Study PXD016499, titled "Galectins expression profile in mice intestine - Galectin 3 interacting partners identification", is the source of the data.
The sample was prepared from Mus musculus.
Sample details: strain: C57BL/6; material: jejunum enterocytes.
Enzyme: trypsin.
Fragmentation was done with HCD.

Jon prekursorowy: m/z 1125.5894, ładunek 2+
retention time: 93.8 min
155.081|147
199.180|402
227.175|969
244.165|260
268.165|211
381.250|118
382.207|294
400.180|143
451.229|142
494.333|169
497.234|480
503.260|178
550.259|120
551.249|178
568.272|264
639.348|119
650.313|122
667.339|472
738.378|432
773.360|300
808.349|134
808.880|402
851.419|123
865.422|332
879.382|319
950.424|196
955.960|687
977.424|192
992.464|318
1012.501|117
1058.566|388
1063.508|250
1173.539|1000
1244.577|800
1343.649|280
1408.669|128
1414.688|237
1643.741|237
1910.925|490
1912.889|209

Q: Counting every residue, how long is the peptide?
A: Residue count: 21.

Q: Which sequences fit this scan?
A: ILIPGINDAVAPVTDEEHALY 99%

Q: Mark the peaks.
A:
  503.26 y4
  977.42 y8
  1173.54 y10
  1244.58 y11
  1343.65 y12
  1414.69 y13
  1643.74 y15
  1910.93 y18
  955.96 y18++
  1012.50 y19++
  227.18 b2
  494.33 b5
  199.18 a2
  155.08 internal-PG
  268.17 internal-IPG
  381.25 internal-LIPG
  382.21 internal-PGIN
  400.18 internal-GIND
  451.23 internal-EHAL
  497.23 internal-PGIND
  568.27 internal-PGINDA

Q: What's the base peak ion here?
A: The ion y10 gives the peak at m/z 1173.539; it corresponds to the last 10 residues (PVTDEEHALY), charge 1+.